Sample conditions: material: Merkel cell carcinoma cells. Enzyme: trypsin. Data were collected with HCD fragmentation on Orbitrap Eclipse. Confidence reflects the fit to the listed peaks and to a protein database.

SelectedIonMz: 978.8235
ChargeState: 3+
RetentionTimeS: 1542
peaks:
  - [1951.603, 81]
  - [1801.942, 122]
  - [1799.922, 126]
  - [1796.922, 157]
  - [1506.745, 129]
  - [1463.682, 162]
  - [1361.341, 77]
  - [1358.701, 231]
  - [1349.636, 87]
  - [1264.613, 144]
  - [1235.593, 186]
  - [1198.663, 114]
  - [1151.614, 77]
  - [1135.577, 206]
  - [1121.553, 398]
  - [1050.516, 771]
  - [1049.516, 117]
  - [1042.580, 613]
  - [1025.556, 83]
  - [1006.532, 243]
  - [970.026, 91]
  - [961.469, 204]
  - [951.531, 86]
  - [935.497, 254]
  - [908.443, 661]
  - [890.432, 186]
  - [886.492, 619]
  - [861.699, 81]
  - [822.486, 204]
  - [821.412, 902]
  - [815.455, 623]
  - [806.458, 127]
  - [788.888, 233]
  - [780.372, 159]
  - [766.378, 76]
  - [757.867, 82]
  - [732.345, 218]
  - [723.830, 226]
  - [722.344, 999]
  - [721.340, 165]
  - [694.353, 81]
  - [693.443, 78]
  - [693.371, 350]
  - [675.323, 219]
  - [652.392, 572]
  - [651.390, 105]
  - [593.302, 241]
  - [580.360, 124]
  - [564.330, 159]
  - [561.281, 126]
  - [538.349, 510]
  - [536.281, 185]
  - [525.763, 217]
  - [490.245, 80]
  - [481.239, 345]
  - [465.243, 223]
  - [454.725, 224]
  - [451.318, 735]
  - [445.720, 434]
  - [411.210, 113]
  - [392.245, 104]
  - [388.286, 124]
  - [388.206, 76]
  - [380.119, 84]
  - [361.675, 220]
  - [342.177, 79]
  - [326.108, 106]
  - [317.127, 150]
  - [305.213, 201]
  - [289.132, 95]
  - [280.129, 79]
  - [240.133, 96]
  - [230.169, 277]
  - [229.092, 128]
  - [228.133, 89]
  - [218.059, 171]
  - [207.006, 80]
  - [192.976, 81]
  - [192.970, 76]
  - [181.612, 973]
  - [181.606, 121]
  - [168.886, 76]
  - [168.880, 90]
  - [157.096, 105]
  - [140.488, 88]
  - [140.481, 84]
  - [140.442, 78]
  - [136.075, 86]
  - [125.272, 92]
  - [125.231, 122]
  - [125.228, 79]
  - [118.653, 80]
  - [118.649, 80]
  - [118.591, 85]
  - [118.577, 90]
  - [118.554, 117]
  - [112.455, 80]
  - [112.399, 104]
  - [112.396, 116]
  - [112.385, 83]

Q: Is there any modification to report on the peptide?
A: Yes, it is modified: a TMTpro tag on the N-terminus, carbamidomethylation on C1, carbamidomethylation on C14 and a TMTpro tag on K23.

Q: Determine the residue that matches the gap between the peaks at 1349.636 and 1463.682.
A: The match is asparagine (N): gap 114.046, residue mass 114.043.

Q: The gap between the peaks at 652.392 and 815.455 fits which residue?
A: The residue mass of tyrosine (Y) is 163.063, which matches the gap of 163.063.

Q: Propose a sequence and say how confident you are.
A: [TMTpro]-C[Carbamidomethyl]AGEVSAAANNNIC[Carbamidomethyl]GVGVAYNSK[TMTpro]
Probability correct: 0.99
Could also be: none close

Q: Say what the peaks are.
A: 136.075: Imm-Y | 157.096: int. GV | 218.059: int. C[Carbamidomethyl]G | 228.133: int. NI | 229.092: int. NN | 305.213: cleaved tag | 317.127: int. C[Carbamidomethyl]GV | 342.177: int. NNI | 451.318: y1 | 465.243: b1 | 536.281: b2 | 538.349: y2 | 593.302: b3 | 652.392: y3 | 694.353: a4 | 722.344: b4 | 815.455: y4 | 821.412: b5 | 886.492: y5 | 890.432: b6-H2O | 908.443: b6 | 961.469: b7-H2O | 1025.556: y7-NH3 | 1042.580: y7 | 1050.516: b8 | 1121.553: b9 | 1198.663: y9 | 1235.593: b10 | 1349.636: b11 | 1358.701: y10 | 1463.682: b12